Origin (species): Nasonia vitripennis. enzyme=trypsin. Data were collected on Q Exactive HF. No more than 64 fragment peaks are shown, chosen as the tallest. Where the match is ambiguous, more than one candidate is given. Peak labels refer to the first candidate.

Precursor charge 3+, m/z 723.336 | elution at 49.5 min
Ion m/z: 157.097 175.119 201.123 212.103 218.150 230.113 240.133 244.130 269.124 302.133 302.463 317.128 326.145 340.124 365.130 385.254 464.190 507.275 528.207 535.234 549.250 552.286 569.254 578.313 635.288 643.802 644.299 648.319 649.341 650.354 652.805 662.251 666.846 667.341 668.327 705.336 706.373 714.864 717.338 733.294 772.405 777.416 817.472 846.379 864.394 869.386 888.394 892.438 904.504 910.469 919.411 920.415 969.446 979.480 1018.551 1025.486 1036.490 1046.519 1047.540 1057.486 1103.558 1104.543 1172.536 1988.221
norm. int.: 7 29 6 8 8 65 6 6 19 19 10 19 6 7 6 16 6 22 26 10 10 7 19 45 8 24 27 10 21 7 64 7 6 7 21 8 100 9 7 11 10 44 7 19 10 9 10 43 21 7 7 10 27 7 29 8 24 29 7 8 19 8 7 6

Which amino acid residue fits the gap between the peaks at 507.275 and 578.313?
The interval measures 71.038 and matches alanine (A), residue mass 71.037.

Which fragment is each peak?
  706.373 y8
  230.113 internal AAS
  652.805 y15^2+
  578.313 y6
  777.416 y9
  892.438 y10
  644.299 y15-17^2+
  528.207 internal PGNGSD
  1036.490 y12
  643.802 y15-18^2+
  507.275 y5
  649.341 y7
  269.124 internal PGN
  846.379 b8-18
  317.128 b3
  864.394 b8
  535.234 b5
  648.319 b6
  218.150 y2
  212.103 internal AAS-18
  717.338 y16^2+
  157.097 b2
  979.480 y11
  326.145 internal PGNG
  365.130 internal GC[Carbamidomethyl]F
  201.123 y2-17
  464.190 b4

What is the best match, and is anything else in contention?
{"VGC[Carbamidomethyl]FALSEPGNGSDAGAASTTAK": 0.99}

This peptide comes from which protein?
Short-chain specific acyl-CoA dehydrogenase, mitochondrial (A0A7M6UVL9), residues 138 to 160.